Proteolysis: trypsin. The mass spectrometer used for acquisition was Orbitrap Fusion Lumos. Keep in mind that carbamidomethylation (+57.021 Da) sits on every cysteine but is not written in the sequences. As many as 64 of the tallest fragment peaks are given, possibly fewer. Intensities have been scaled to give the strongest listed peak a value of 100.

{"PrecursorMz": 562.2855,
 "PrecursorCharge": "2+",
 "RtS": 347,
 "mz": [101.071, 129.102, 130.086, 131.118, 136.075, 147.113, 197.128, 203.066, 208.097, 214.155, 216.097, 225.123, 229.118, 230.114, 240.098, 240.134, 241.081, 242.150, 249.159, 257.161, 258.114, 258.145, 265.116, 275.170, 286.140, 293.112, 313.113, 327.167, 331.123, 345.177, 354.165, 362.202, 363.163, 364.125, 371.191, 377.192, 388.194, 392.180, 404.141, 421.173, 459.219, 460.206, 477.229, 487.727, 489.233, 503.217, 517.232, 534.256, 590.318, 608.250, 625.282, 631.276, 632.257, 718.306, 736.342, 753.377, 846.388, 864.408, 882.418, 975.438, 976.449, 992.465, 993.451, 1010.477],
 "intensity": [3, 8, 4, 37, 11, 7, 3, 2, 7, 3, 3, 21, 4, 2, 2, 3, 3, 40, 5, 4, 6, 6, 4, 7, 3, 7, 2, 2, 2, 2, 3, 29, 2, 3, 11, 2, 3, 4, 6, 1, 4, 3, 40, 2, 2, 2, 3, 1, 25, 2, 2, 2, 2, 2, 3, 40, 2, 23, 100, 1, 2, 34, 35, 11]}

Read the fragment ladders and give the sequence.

The precursor has m/z 562.2855 and charge 2+, which gives a neutral mass of 1122.556 Da.

y series (read from the C-terminus; start 19.018, water plus a proton):
y1 147.113: +128.095 = K
y2 275.170: +128.057 = Q
y3 362.202: +87.032 = S
y4 477.229: +115.027 = D
y5 590.318: +113.089 = L/I
y6 753.377: +163.059 = Y
y7 882.418: +129.041 = E
y8 1010.477: +128.059 = Q
From the last y ion up to MH+: 113.09 = L/I

The b-ion series, read from the N-terminus, with a start of 1.007 (one proton):
b2 242.150: +241.143 = possibly L/I + Q
b3 371.191: +129.041 = E
b4 534.256: +163.065 = Y

The matched sequence, LQEYIDSQK, has a theoretical mass of 1122.556 Da. Note that the steps do not separate L from I.

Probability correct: 99%
Marked peaks: {"101.071": "imm. Q", "129.102": "y1-H2O+", "130.086": "y1-NH3+", "136.075": "imm. Y", "147.113": "y1+", "203.066": "internal DS", "214.155": "a2+", "216.097": "internal SQ", "225.123": "b2-NH3+", "229.118": "internal ID", "230.114": "y4-H2O++", "242.150": "b2+", "257.161": "y2-H2O+", "258.145": "y2-NH3+", "265.116": "internal EY-CO", "275.170": "y2+", "293.112": "internal EY", "313.113": "internal DSQ-H2O", "331.123": "internal DSQ", "345.177": "y3-NH3+", "354.165": "b3-NH3+", "362.202": "y3+", "371.191": "b3+", "377.192": "y6++", "392.180": "internal YID", "421.173": "internal QEY", "459.219": "y4-H2O+", "460.206": "y4-NH3+", "477.229": "y4+", "517.232": "b4-NH3+", "534.256": "b4+", "590.318": "y5+", "753.377": "y6+", "864.408": "y7-H2O+", "882.418": "y7+", "992.465": "y8-H2O+", "993.451": "y8-NH3+", "1010.477": "y8+"}